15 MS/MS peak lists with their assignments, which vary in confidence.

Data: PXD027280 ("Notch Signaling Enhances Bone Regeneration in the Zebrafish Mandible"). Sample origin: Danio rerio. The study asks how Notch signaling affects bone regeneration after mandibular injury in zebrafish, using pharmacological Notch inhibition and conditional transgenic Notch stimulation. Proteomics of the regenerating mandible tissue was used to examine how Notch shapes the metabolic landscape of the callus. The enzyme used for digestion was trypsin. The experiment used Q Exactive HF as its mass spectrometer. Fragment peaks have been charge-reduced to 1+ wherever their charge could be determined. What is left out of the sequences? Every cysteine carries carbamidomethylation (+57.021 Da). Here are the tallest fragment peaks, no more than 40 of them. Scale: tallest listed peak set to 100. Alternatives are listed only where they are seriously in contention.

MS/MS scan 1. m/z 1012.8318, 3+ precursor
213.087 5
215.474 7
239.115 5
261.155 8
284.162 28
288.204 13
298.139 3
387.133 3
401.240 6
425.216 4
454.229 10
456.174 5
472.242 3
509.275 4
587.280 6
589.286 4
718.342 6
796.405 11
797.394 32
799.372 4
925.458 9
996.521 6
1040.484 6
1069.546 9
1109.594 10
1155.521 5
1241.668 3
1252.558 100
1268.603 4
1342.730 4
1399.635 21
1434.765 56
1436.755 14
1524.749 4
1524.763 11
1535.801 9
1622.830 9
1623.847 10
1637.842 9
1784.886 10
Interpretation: STIQFLLEHPTADALFPDDQPQFYSR, probability 90%
Modified residues: none
Monoisotopic mass: 3035.4665 Da
Residues whose order the peaks leave open: S1-A14, P21-F23, Y24-R26
Fragment annotation:
ion	m/z
y(3)	425.22
y(6)	797.39
y(7)	925.46
y(8)	1040.48
y(9)	1155.52
y(10)	1252.56
y(11)	1399.64
b(14)	1524.76
b(15)	1637.84
y(7)-H2O++	454.23
b(3)-H2O	284.16
internal PD	213.09
internal PDDQ	456.17

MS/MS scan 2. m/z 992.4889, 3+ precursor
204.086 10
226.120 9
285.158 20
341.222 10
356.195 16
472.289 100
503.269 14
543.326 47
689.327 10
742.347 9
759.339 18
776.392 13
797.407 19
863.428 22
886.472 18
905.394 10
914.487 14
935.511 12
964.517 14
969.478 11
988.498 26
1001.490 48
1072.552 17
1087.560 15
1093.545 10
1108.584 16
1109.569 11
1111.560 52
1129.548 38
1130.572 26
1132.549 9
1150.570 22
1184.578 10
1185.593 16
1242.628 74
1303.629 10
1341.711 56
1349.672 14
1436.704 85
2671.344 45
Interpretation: AVNAFGESEPSITMTVVIQDDEVAPSLR, probability 90%
Modified residues: none
Monoisotopic mass: 2974.4594 Da
Residues whose order the peaks leave open: A1-N3, G6-E7, S8-E9, P10-T13, M14-V16, D21-V23, P25-R28
Fragment annotation:
ion	m/z
y(4)	472.29
y(5)	543.33
y(8)	886.47
y(9)	1001.49
y(10)	1129.55
y(11)	1242.63
y(12)	1341.71
b(3)	285.16
b(4)	356.20
b(5)	503.27
b(7)	689.33
b(9)	905.39
b(13)	1303.63
b(8)-NH3	759.34
b(12)-H2O	1184.58

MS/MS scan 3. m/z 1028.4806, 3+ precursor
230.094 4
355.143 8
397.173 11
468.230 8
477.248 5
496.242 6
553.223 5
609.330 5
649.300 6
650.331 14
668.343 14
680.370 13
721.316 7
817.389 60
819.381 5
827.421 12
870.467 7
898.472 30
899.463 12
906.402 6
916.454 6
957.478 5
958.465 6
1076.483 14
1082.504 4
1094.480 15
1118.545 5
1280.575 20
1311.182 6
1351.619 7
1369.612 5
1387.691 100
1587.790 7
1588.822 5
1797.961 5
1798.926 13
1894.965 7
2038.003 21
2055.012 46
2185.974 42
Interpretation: FAPPSDVLAPPDENPANAGFCVPAGDCLGK, probability 90%
Modified residues: only the fixed ones
Monoisotopic mass: 3082.4165 Da
Residues whose order the peaks leave open: F1-L8, P10-N17, G19-F20, P23-A24, G25-D26, C27-K30
Fragment annotation:
ion	m/z
y(4)	477.25
y(6)	649.30
y(8)	817.39
y(9)	916.45
y(10)	1076.48
y(12)	1280.58
y(13)	1351.62
y(21)	2185.97
b(8)	827.42
b(9)	898.47
a(9)	870.47
internal PPSD	397.17
internal PPSDV	496.24
internal PPDEN	553.22

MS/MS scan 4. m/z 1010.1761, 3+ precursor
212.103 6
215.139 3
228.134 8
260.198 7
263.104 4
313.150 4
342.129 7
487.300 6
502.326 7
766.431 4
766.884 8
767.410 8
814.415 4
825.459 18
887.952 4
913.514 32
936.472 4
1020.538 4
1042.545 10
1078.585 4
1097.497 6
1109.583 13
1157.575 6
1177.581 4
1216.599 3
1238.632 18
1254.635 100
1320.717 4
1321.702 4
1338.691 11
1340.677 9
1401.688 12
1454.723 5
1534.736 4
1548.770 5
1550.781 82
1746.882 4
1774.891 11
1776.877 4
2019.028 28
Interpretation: VQQELARPGVLECFFPDEPETVAQIR, probability 90%
Modified residues: only the fixed ones
Monoisotopic mass: 3027.5124 Da
Residues whose order the peaks leave open: V1-Q2, Q3-R7, P8-V10, L11-E12, P19-V22, A23-R26
Fragment annotation:
ion	m/z
y(4)	487.30
y(8)	913.51
y(9)	1042.55
y(10)	1157.58
y(11)	1254.64
y(12)	1401.69
y(13)	1548.77
b(2)	228.13
b(7)	825.46
b(10)	1078.59
b(12)	1320.72
b(14)++	814.42
b(15)	1774.89
b(15)++	887.95
b(16)++	936.47
internal PDE	342.13

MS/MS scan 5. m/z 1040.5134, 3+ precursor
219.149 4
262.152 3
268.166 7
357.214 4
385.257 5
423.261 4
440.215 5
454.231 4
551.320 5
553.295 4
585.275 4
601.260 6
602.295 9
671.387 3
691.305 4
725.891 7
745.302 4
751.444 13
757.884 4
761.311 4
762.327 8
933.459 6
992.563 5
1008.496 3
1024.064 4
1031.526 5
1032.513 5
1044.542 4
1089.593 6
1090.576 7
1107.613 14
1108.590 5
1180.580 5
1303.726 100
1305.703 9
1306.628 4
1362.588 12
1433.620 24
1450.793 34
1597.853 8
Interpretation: ATIANMCPEYGATAAFFPVDQISIQYLK, probability 90%
Modified residues: only the fixed ones
Monoisotopic mass: 3118.5144 Da
Residues whose order the peaks leave open: A1-A4, N5-M6, P8-A15, P18-V19, Q21-I22, S23-I24, Y26-K28
Fragment annotation:
ion	m/z
y(3)	423.26
y(4)	551.32
y(6)	751.44
y(8)	992.56
y(9)	1107.61
y(11)	1303.73
y(12)	1450.79
y(12)++	725.89
y(13)	1597.85
b(4)	357.21
b(6)	602.30
b(7)	762.33
y(9)-H2O	1089.59
y(9)-NH3	1090.58
b(3)-H2O	268.17
b(5)-NH3	454.23
b(6)-NH3	585.28
b(7)-NH3	745.30
b(13)-H2O	1362.59
b(14)-H2O	1433.62
internal PVDQ	440.22
internal PVDQI	553.30

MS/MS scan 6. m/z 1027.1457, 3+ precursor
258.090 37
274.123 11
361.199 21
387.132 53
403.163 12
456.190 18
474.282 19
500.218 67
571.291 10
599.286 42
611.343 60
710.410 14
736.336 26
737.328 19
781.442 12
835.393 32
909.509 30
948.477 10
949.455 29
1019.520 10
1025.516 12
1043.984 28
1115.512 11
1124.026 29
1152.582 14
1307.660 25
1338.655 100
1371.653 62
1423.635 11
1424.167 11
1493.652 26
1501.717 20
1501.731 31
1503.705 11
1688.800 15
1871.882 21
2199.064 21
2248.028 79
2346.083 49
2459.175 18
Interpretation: AYPCELVGTWNTWYGEQDQAVHLWR, probability 99%
Modified residues: only the fixed ones
Monoisotopic mass: 3078.4083 Da
Residues whose order the peaks leave open: A1-E5, G8-W13, G15-E16, Q17-D18, W24-R25
Fragment annotation:
ion	m/z
y(2)	361.20
y(3)	474.28
y(4)	611.34
y(5)	710.41
y(6)	781.44
y(7)	909.51
y(9)	1152.58
y(11)	1338.66
y(12)	1501.72
y(18)++	1124.03
y(19)	2346.08
y(20)	2459.18
y(13)-H2O++	835.39
y(18)-NH3++	1115.51
internal PCE	387.13
internal CEL	403.16
internal PCEL	500.22
internal PCELV	599.29

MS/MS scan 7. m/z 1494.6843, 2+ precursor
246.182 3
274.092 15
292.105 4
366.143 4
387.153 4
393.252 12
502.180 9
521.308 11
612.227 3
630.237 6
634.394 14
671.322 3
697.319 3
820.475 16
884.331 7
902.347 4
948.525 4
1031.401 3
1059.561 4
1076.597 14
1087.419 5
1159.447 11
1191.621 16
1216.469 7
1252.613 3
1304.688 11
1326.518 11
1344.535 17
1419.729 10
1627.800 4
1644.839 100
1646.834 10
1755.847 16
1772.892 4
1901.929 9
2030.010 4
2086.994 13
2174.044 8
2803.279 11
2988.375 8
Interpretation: GGAPSSDDQSGGAEQPQDLDQQWLQFVK, probability 99%
Modified residues: none
Monoisotopic mass: 2987.3533 Da
Residues whose order the peaks leave open: G1-A3, P4-Q9, G12-A13, P16-Q17, V27-K28
Fragment annotation:
ion	m/z
y(2)	246.18
y(3)	393.25
y(4)	521.31
y(5)	634.39
y(6)	820.48
y(7)	948.53
y(8)	1076.60
y(9)	1191.62
y(10)	1304.69
y(11)	1419.73
y(13)	1644.84
y(14)	1772.89
y(15)	1901.93
y(17)	2030.01
y(18)	2086.99
y(19)	2174.04
y(25)	2803.28
b(10)	902.35
b(13)	1087.42
b(14)	1216.47
b(15)	1344.54
y(8)-NH3	1059.56
y(13)-NH3	1627.80
y(14)-NH3	1755.85
b(10)-H2O	884.33
b(15)-H2O	1326.52
p	2988.38
internal PSSD	387.15
internal PSSDD	502.18
internal PSSDDQ	630.24
internal PQDLDQ	697.32

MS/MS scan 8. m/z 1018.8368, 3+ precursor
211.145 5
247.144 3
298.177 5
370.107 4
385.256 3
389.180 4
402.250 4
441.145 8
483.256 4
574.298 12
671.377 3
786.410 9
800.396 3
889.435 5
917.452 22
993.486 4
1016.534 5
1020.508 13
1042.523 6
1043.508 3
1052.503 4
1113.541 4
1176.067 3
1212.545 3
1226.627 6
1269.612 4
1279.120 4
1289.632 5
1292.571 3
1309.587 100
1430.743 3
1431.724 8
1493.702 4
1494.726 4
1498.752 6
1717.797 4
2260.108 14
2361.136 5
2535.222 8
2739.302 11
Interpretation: TTIGFALEEYLVSHAIPCYSLDGDNIR, probability 90%
Modified residues: only the fixed ones
Monoisotopic mass: 3053.4804 Da
Residues whose order the peaks leave open: T1-I3, G4-F5, A6-L7, E8-V12, S13-H14, A15-I16, S20-D22, N25-R27
Fragment annotation:
ion	m/z
y(3)	402.25
y(5)	574.30
y(8)	889.44
y(9)	1052.50
y(10)	1212.55
y(11)	1309.59
y(13)	1493.70
y(15)	1717.80
y(20)++	1176.07
y(22)	2535.22
y(24)	2739.30
b(23)++	1269.61
y(11)-NH3	1292.57
b(3)-H2O	298.18
internal IP	211.15

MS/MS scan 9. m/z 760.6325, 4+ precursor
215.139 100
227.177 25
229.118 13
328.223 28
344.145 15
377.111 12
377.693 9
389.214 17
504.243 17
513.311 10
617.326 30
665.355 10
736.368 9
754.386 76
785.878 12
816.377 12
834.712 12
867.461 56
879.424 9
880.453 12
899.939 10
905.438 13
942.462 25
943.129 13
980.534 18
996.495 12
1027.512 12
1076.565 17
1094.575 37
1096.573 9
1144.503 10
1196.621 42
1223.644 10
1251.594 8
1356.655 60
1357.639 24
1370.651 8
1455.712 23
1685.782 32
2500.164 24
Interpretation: TLLIVSHDQSFLDDVCTDIIHLDNQK, probability 99%
Modified residues: only the fixed ones
Monoisotopic mass: 3038.5019 Da
Residues whose order the peaks leave open: T1-L2, I4-V5, S6-S10, T17-D18, N24-K26
Fragment annotation:
ion	m/z
y(3)	389.21
y(4)	504.24
y(5)	617.33
y(6)	754.39
y(6)++	377.69
y(7)	867.46
y(8)	980.53
y(10)	1196.62
y(11)	1356.66
y(12)	1455.71
y(13)++	785.88
y(14)	1685.78
y(15)++	899.94
y(21)	2500.16
y(24)+++	942.46
b(2)	215.14
b(3)	328.22
b(10)	1094.58
y(6)-H2O	736.37
b(10)-H2O	1076.57
b(11)-H2O	1223.64
internal LL	227.18
internal LD	229.12
internal LDD	344.15
internal CTD	377.11

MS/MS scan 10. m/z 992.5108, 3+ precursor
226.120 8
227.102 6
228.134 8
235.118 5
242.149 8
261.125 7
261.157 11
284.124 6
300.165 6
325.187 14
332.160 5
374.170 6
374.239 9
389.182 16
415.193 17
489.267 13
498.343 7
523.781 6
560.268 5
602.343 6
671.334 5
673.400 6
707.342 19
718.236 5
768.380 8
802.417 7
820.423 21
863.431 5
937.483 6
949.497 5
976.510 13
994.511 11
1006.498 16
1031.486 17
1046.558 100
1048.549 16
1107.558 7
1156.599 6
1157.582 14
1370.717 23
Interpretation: GVPEGYLFIWLQDSPVQPFEALDINK, probability 90%
Modified residues: none
Monoisotopic mass: 2974.5117 Da
Residues whose order the peaks leave open: G1-F8, W10-S14, P15-Q17, N25-K26
Fragment annotation:
ion	m/z
y(2)	261.16
y(3)	374.24
y(4)	489.27
y(5)	602.34
y(6)	673.40
y(7)	802.42
y(8)	949.50
y(9)	1046.56
y(9)++	523.78
y(12)	1370.72
b(8)	863.43
b(9)	976.51
y(10)-H2O	1156.60
y(10)-NH3	1157.58
y(18)-NH3++	1048.55
internal QP	226.12
internal PE	227.10
internal VQ	228.13
internal LQ	242.15
internal PEG	284.12
internal PVQ	325.19
internal PFE	374.17
internal PEGYL	560.27
internal PEGYLF	707.34

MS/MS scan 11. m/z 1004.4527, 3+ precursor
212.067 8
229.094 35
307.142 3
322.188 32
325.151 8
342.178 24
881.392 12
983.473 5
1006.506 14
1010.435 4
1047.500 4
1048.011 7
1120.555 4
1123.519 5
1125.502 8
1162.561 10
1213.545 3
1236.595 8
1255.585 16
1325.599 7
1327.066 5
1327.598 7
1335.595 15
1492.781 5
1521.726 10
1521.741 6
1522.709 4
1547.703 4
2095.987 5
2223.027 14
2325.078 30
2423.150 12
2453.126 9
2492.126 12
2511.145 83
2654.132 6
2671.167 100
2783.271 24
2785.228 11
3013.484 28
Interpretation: NNLCGETEEEQTRVDILENQAMDFR, probability 99%
Modified residues: only the fixed ones
Monoisotopic mass: 3010.3397 Da
Residues whose order the peaks leave open: E9-D15, N19-D23, F24-R25
Fragment annotation:
ion	m/z
y(2)	322.19
y(7)	881.39
y(8)	1010.44
y(9)	1123.52
y(10)	1236.60
y(17)++	1047.50
y(18)	2223.03
y(19)++	1162.56
y(20)	2453.13
y(21)++	1255.59
y(22)++	1335.60
y(23)	2783.27
b(2)	229.09
b(3)	342.18
y(21)-H2O	2492.13
y(22)-NH3++	1327.07
b(2)-NH3	212.07
b(3)-NH3	325.15
b(21)-H2O++	1213.55
y(17)++ iso1	1048.01

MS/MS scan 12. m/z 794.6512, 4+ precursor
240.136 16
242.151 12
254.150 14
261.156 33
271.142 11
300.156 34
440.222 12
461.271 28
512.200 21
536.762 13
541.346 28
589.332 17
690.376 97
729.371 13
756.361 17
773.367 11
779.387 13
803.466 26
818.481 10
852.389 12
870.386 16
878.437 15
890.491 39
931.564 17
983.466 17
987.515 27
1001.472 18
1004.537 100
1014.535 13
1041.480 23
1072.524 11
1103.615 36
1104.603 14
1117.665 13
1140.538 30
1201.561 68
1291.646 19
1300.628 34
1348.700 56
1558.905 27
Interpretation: EAVDDLGSTLAEVASAAGAVGGMVNSITQSINK, probability 90%
Modified residues: none
Monoisotopic mass: 3174.5714 Da
Residues whose order the peaks leave open: E1-V3, D4-L10, A14-V20, G22-M23, S30-I31, N32-K33
Fragment annotation:
ion	m/z
y(2)	261.16
y(4)	461.27
y(5)	589.33
y(6)	690.38
y(7)	803.47
y(8)	890.49
y(9)	1004.54
y(10)	1103.62
y(12)	1291.65
y(13)	1348.70
b(3)	300.16
b(10)	1001.47
b(11)	1072.52
b(12)	1201.56
b(13)	1300.63
y(9)-NH3	987.52
b(5)-H2O	512.20
b(9)-H2O	870.39
b(10)-H2O	983.47
internal AAGA	271.14

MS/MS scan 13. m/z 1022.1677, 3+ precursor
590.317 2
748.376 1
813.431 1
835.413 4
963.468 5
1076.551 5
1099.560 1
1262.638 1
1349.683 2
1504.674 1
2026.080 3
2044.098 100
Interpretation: ALLAGCNLSAQDCEIVSSVLQSSNCVLR, probability 45%; ALLAGCNISAQDCEIVSSVLQSSNCVLR, probability 45%
I/L variants: identical fragment masses.
Fragment annotation for the first candidate:
ion	m/z
y(6)	748.38
y(7)	835.41
y(8)	963.47
y(9)	1076.55
y(11)	1262.64
y(12)	1349.68
b(8)	813.43
b(11)	1099.56

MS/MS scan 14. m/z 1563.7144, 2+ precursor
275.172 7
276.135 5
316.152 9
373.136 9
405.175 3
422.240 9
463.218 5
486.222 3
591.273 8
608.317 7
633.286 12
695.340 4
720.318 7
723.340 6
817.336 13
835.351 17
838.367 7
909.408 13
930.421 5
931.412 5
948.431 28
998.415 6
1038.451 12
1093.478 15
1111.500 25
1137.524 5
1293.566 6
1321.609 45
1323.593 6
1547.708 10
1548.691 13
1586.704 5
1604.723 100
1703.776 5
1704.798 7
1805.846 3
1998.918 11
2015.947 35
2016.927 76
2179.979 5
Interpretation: SDLFQEDLYPNTVGPEPSVEADDWFAGK, probability 99%
Modified residues: none
Monoisotopic mass: 3125.4142 Da
Residues whose order the peaks leave open: S1-L3, P10-T12, P15-E16, P17-S18, A26-K28
Fragment annotation:
ion	m/z
y(3)	275.17
y(4)	422.24
y(5)	608.32
y(6)	723.34
y(7)	838.37
y(8)	909.41
y(9)	1038.45
y(10)	1137.52
y(12)	1321.61
y(14)	1547.71
y(15)	1604.72
y(16)	1703.78
y(19)	2015.95
b(3)	316.15
b(4)	463.22
b(5)	591.27
b(6)	720.32
b(7)	835.35
b(8)	948.43
b(9)	1111.50
b(16)	1805.85
y(15)-H2O	1586.70
y(19)-NH3	1998.92
y(24)-H2O++	1323.59
b(7)-H2O	817.34
b(8)-H2O	930.42
b(8)-NH3	931.41
b(9)-H2O	1093.48
internal FQ	276.14
internal QED	373.14
internal FQE	405.18
internal QEDL	486.22

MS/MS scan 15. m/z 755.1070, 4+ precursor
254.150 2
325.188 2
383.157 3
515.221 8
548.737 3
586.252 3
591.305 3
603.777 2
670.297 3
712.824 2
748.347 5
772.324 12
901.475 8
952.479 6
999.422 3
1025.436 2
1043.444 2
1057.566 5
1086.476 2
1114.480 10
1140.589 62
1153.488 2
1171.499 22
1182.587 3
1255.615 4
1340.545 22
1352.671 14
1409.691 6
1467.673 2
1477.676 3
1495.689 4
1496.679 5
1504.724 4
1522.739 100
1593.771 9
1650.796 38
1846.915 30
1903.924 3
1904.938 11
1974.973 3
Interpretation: (+42.01)-MICWLHCAGRFDREIDIGIPDSTGR, probability 60%
Fragment annotation:
ion	m/z
y(16)	1846.92
y(17)	1903.92
y(17)++	952.48
y(18)	1974.97
b(7)	1043.44
b(8)	1114.48
b(9)	1171.50
b(9)++	586.25
y(12)-NH3	1255.62
b(7)-H2O	1025.44
b(8)-H2O++	548.74
b(9)-H2O	1153.49
a(8)	1086.48